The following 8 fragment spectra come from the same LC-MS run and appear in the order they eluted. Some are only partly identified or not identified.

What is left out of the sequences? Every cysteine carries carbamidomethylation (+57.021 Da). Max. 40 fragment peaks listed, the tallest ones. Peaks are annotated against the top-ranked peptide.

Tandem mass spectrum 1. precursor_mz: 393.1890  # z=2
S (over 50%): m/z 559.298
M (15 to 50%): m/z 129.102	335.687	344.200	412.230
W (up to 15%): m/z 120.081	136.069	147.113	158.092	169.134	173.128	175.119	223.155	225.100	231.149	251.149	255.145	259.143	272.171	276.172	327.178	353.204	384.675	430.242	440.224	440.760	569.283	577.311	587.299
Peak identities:
ion	m/z
y1 +R	175.12
y2 +T	276.17
y4 +PG	430.24
b2 +SH	225.10
y1-NH3	158.09
y2-NH3	259.14
y4-H2O	412.23
p-NH3++	384.68
Likeliest peptide: SHMPGTR, probability 65%; else something else, probability 35%

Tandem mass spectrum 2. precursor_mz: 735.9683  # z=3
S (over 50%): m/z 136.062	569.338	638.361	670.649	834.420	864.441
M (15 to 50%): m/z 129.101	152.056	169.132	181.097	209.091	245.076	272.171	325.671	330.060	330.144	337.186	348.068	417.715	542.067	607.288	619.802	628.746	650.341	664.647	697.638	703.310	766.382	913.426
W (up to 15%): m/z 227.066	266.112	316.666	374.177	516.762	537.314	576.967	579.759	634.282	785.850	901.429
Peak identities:
ion	m/z
y2 +PR	272.17
y6	650.34
y6++	325.67
y8 +PS	834.42
y8++	417.72
y10++ +PT	516.76
y14++	785.85
b2 +[Gln->pyro-Glu]-QP	209.09
y6-H2O++	316.67
y12-H3PO4++	619.80
a2	181.10
p-H3PO4+++	703.31
Likeliest peptide: [Gln->pyro-Glu]-QPPYS[Phospho]PHHS[Phospho]PTPSPHGSPR, probability 75%; else [Gln->pyro-Glu]-QPPY[Phospho]SPHHS[Phospho]PTPSPHGSPR, probability 10%; else something else, probability 15%
Too few site-determining ions to place the modification firmly.

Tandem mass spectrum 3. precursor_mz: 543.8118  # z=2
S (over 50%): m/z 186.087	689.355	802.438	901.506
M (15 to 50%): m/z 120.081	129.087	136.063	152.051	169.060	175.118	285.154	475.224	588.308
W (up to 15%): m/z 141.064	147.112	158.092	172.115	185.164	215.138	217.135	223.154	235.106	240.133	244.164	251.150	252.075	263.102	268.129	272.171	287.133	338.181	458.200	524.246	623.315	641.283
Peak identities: none
Likeliest peptide: unassigned

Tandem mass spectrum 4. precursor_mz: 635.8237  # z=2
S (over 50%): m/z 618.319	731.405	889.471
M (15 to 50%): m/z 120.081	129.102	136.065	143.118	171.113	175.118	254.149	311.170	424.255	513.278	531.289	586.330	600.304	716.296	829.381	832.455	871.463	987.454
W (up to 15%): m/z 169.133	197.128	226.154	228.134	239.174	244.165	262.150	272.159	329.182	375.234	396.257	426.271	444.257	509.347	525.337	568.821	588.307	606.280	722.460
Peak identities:
ion	m/z
y1 +R	175.12
y2 +S	262.15
y3 +L	375.23
y6 +SSS[Phospho]	716.30
y7 +L	829.38
y9 +GT	987.45
b2 +LG	171.11
y4-H3PO4	444.26
y5-H3PO4	531.29
y6-H3PO4	618.32
y7-H3PO4	731.41
y8-H3PO4	832.46
y9-H3PO4	889.47
b5-H2O	424.26
a2	143.12
GLG internal	228.13
LGT-H2O internal	254.15
LGT internal	272.16
GLGT internal	329.18
Likeliest peptide: LGLGTLSSS[Phospho]LSR, probability 90%; else LGLGTLSS[Phospho]SLSR, probability 10%
Too few site-determining ions to place the modification firmly.

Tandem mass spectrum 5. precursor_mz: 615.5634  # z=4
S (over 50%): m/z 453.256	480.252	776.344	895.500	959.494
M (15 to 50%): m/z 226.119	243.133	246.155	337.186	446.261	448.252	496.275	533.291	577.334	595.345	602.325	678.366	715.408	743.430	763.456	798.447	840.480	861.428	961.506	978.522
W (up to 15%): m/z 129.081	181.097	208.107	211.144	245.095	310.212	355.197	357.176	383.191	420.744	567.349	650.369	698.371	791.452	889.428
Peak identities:
ion	m/z
y4	446.26
y5 +S	533.29
y7 +PL	743.43
y8 +P	840.48
y8++	420.74
b4	383.19
b5 +L	496.28
b6 +V	595.35
b2-H2O	181.10
b6-H2O	577.33
a4	355.20
a6	567.35
PLV internal	310.21
Likeliest peptide: TPSPLVLEGTIEQSS[Phospho]PPLSPTTK, probability 55%; else TPSPLVLEGTIEQS[Phospho]SPPLSPTTK, probability 25%; else TPSPLVLEGT[Phospho]IEQSSPPLSPTTK, probability 10%
Too few site-determining ions to place the modification firmly.

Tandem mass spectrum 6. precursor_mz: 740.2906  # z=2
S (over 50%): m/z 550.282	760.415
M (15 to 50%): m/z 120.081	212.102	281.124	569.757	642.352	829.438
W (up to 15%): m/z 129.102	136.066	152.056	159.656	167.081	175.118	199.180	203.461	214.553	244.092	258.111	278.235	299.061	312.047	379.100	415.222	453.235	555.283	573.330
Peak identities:
ion	m/z
y1 +R	175.12
y4 +PMF	550.28
y6 +PL	760.42
y9++ +PNS[Phospho]	569.76
y7-H3PO4	829.44
y7-H3PO4++	415.22
b3-H3PO4	244.09
PN internal	212.10
S[Phospho]PN internal	379.10
Imm-F	120.08
Likeliest peptide: SSS[Phospho]PNS[Phospho]PLPMFR, probability 60%; else SS[Phospho]SPNS[Phospho]PLPMFR, probability 20%; else S[Phospho]SSPNS[Phospho]PLPMFR, probability 15%
Too few site-determining ions to place the modification firmly.

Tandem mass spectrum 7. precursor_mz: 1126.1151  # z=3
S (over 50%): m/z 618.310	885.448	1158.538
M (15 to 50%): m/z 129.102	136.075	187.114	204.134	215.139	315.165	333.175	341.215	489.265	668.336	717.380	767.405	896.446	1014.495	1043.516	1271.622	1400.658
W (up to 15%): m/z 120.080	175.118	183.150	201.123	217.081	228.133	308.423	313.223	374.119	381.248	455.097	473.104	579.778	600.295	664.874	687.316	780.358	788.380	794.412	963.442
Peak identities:
ion	m/z
y2 +GK	204.13
y3 +E	333.18
y5 +GV	489.27
y6 +E	618.31
y7 +V	717.38
y9 +DM	963.44
b6	668.34
b7 +V	767.41
b8 +E	896.45
b9 +F	1043.52
b10 +D	1158.54
b10++	579.78
b11 +I	1271.62
b12 +E	1400.66
y1-H2O	129.10
y3-H2O	315.17
y6-H2O	600.30
b2-NH3++	120.08
EED internal	374.12
Imm-Y	136.08
Likeliest peptide: VREPGEVEFDIEEDY[Phospho]TT[Phospho]DEDMVEGVEGK, probability 30%; else VREPGEVEFDIEEDYT[Phospho]T[Phospho]DEDMVEGVEGK, probability 30%; else VREPGEVEFDIEEDY[Phospho]T[Phospho]TDEDMVEGVEGK, probability 25%
Too few site-determining ions to place the modification firmly.

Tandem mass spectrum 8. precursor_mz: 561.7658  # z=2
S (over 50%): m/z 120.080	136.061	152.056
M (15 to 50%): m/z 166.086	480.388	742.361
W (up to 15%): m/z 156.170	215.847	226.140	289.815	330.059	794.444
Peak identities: none
Likeliest peptide: no confident match

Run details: The specimen is from Homo sapiens. Proteomic and phosphoproteomic profiling of a panel of AML, esophageal and hepatocellular carcinoma cell lines, each grown in three independent cultures, to train a machine learning model that ranks anti-cancer drugs by efficacy. Runs are basal profiles without drug treatment. Conditions of this sample: material: cancer cell line. Cleavage enzyme: trypsin. Note that the instrument was Q Exactive Plus.